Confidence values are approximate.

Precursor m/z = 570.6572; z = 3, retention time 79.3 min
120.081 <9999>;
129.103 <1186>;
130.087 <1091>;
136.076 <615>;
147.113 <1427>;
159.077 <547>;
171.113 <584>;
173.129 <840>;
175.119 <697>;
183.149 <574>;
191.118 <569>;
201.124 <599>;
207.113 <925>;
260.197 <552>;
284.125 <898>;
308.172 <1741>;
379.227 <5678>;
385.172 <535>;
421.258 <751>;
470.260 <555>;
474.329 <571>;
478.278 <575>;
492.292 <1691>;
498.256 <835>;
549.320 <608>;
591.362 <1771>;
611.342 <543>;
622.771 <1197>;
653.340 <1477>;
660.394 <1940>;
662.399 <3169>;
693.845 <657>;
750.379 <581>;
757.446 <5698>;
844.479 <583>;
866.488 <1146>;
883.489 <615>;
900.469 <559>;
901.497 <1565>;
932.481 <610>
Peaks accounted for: y1 +K = 147.113, y2 +L = 260.197, y4 +TL = 474.329, y6 +GE = 660.394, y7 +P = 757.446, y7(2+) = 379.227, y8 +S = 844.479, y9 +G = 901.497, b2 +LG = 171.113, b3 +H = 308.172, b4 +I = 421.258, b5 +A = 492.292, b6 +V = 591.362, b7 +A = 662.399, b9 +FG = 866.488, y1-H2O = 129.103, y1-NH3 = 130.087, y9-H2O = 883.489, int(PGE) = 284.125, int(PGET) = 385.172, int(PGETL) = 498.256, int(PGETLL) = 611.342, F immonium = 120.081
Proposed peptide: LGHIAVAFGSPGETLLK
P(correct): 0.99
Competing matches: nothing close
Error: -0.8 ppm; Matched intensity: 79%; Backbone bonds with an ion: 13 of 16; Precursor neutral mass: 1708.950 Da

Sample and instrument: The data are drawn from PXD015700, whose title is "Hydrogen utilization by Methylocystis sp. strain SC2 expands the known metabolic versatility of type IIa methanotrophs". Sample organism: Methylocystis hydrogenophila. Conditions of this sample: strain: SC2; material: cells. Digestion protease: trypsin. The peptides were measured on Q Exactive.